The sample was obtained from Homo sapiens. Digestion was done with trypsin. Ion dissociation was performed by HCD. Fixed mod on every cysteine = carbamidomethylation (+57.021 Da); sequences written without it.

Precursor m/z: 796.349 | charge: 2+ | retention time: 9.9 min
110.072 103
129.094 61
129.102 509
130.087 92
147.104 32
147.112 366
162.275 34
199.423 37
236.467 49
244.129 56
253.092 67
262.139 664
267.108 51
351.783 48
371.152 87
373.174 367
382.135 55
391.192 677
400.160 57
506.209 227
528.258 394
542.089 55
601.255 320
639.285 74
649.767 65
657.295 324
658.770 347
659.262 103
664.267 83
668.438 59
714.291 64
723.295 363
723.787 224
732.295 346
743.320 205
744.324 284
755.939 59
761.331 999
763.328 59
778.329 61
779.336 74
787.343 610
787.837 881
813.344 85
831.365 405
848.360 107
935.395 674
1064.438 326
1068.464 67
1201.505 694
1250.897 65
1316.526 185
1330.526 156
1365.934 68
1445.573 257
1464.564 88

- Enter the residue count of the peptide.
  14 residues.

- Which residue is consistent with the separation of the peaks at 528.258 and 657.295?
  A difference of 129.037 is observed; it matches glutamate (E), residue mass 129.043.

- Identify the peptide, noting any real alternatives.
  KFDHESSPGTDEDK (high, 99%)

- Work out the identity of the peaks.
  147.112 y1 | 262.139 y2 | 506.209 y4 | 664.267 y6 | 761.331 y7 | 848.360 y8 | 935.395 y9 | 1064.438 y10 | 1316.526 y12 | 658.770 y12^2+ | 732.295 y13^2+ | 391.192 b3 | 528.258 b4 | 657.295 b5 | 744.324 b6 | 831.365 b7 | 1201.505 b11 | 601.255 b11^2+ | 1445.573 b13 | 723.295 b13^2+ | 129.102 y1-H2O | 130.087 y1-NH3 | 244.129 y2-H2O | 373.174 y3-H2O | 743.320 y7-H2O | 649.767 y12-H2O^2+ | 723.787 y13-NH3^2+ | 639.285 b5-H2O | 813.344 b7-H2O | 1068.464 b10-H2O | 714.291 b13-H2O^2+ | 787.343 parent-H2O^2+ | 787.837 parent-NH3^2+ | 253.092 DH internal | 267.108 HE internal | 371.152 PGTD internal | 382.135 DHE internal | 400.160 FDH internal | 110.072 H immonium

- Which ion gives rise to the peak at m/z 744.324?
  Ion: b6. m/z: 744.324. Corresponds to the first 6 residues (KFDHES), charge 1+.

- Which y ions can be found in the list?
  y1, y2, y4, y6, y7, y8, y9, y10, y12 and y13.

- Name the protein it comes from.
  Peptidyl-prolyl cis-trans isomerase G (PPIG, Q13427), residues 739 to 752.

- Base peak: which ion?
  mz=761.331; ion=y7; description=the last 7 residues (PGTDEDK), charge 1+